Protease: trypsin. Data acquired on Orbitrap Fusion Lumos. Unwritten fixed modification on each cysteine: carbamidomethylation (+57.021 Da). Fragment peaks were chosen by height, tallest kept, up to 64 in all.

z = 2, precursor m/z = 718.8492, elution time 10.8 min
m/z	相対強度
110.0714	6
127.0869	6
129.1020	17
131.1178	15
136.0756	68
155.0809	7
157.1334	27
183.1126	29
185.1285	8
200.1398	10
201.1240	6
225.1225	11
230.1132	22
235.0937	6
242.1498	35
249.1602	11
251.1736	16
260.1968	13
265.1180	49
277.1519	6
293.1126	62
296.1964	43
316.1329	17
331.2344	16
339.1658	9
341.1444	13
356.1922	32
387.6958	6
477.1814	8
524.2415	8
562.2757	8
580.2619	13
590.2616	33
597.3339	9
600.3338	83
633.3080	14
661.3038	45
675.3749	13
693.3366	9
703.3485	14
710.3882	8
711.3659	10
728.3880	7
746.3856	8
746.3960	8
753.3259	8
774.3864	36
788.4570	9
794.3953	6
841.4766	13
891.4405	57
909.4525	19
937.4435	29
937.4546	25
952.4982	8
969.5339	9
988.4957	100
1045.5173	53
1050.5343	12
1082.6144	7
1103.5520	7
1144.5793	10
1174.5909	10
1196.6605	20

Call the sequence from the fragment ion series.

Precursor record: m/z 718.8492 | charge 2+ | neutral mass 1435.684 Da.

y ions, from the C-terminus, starting at water plus a proton (19.018):
y2 260.1968: +241.1790 = perhaps K + L/I (order unknown)
y4 580.2619: +320.0651 = tentatively C(+57.02) + C(+57.02)
y5 693.3366: +113.0747 = L/I
y6 794.3953: +101.0587 = T
y7 891.4405: +97.0452 = P
y8 988.4957: +97.0552 = P
y9 1045.5173: +57.0216 = G
y10 1144.5793: +99.0620 = V
Gap between the last y ion and the whole peptide (MH+): 292.11 = perhaps E + Y (order unknown)

Partial sequence: [292.11]VGPPTL[320.0651][241.1790]. Any L could be I.

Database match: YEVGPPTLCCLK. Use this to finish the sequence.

YE weighs 292.106, for the gap of 292.11.
C[Carbamidomethyl]C[Carbamidomethyl] weighs 320.061, for the gap of 320.0651.
LK weighs 241.179, for the gap of 241.1790.
Peptide mass: 1435.684 Da (calculated).

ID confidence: 99%
Fragment annotation:
y1-H2O 129.1020
imm Y 136.0756
y2 260.1968
a2 265.1180
b2 293.1126
y4 580.2619
y5 693.3366
y6 794.3953
y7 891.4405
y8 988.4957
y9 1045.5173
y10 1144.5793